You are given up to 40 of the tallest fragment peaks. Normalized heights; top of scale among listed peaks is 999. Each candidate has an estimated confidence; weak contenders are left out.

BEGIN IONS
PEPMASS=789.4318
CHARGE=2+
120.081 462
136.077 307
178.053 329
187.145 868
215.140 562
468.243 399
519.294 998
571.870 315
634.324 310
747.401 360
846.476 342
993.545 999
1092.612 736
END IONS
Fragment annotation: 519.294: y(5), 634.324: y(6), 747.401: y(7), 846.476: y(8), 993.545: y(9), 1092.612: y(10), 215.140: b(2), 468.243: b(5)-18, 187.145: a(2), 120.081: imm F
Leading candidate: TIDGVVFVIDPGFAK [0.99]
Error: -0.7 ppm | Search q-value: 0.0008 | Protein's organism: Homo sapiens | Observed mass: 1576.849 Da | Peptide ends: one end was not made by the enzyme | Residues whose order the peaks leave open: T1-I2, D3-V5, P11-K15

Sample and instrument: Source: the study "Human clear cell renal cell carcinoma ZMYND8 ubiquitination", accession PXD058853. The sample originates from Homo sapiens. Sample details: strain: HEK293T; material: cell lysate immunoprecipitate; genotype: overexpression of tagged ZMYND8, ubiquitin and SPOP. Cleavage enzyme: trypsin. Source instrument: LTQ Orbitrap Elite. Where isotope peaks gave a fragment's charge, it was converted to its singly charged m/z.